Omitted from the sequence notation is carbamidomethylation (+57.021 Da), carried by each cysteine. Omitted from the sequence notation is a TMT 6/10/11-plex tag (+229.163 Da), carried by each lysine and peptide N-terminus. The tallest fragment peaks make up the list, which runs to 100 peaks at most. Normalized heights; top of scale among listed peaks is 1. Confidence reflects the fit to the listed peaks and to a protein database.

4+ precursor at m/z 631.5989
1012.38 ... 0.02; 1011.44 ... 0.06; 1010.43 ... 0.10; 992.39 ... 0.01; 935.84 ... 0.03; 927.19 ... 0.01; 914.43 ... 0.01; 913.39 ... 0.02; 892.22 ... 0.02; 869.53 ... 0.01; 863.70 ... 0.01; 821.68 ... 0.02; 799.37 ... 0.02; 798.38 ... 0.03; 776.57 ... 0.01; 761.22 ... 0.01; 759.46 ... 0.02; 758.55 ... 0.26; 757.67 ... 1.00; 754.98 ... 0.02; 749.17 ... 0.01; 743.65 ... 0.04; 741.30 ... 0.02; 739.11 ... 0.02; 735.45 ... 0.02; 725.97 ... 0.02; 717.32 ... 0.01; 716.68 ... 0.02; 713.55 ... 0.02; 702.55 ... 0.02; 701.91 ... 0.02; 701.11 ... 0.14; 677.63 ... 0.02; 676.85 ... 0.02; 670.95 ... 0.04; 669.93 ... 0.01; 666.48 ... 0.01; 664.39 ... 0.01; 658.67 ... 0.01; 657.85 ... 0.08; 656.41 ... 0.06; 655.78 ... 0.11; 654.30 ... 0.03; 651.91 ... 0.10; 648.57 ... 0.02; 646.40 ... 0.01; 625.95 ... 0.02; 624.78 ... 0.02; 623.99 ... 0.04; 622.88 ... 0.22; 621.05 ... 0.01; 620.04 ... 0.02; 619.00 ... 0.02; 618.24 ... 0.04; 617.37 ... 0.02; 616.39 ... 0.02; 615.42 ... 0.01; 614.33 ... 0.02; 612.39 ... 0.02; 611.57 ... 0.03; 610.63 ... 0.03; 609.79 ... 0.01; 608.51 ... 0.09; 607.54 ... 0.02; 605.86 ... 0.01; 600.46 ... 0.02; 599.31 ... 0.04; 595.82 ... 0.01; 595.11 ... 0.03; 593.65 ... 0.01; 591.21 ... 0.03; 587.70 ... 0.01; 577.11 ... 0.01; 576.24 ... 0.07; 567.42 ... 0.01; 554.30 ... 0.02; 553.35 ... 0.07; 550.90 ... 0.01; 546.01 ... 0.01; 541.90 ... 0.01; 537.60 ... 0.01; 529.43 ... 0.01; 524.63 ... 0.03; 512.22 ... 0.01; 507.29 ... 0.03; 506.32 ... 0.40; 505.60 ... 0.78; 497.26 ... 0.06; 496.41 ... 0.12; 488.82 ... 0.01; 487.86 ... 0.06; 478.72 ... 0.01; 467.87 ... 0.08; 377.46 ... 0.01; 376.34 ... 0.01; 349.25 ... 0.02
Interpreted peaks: 496.41 (y4); 505.60 (b9^3 or y10^2); 553.35 (y5); 554.30 (y5 M+1); 654.30 (y6); 655.78 (y13-18^2 or y13-17^2); 657.85 (b14^3); 701.11 (b8^2); 743.65 (b2); 757.67 (b9^2); 798.38 (y8); 799.37 (y8 M+1); 892.22 (b12^2); 935.84 (b13^2); 1010.43 (y10); 1011.44 (y10 M+1)
Putative IDs:
* KREPLNFGIPDGSTGFSSR, 0.99
Elemental formula: C106[13C]8H181N29[15N]2O33; Monoisotopic mass: 2522.3647 Da; Error: +0.7 ppm; Backbone bonds with an ion: 8 of 18; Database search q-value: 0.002; From protein: Receptor-binding cancer antigen expressed on SiSo cells (EBAG9, O00559); Location: 112-130; Protein's organism: Homo sapiens; Observed mass: 2522.366 Da; Stretches of unproven order: K1-R2, E3-G8, P10-D11, F16-R19

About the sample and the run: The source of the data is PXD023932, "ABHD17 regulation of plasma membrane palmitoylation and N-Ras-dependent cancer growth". The sample was prepared from Homo sapiens. Recorded for this sample: strain: OCI-AML3; material: cells. Digestion was done with trypsin. Spectra were acquired by CID fragmentation. Fragments were measured at unit resolution, so match them within 0.5 m/z.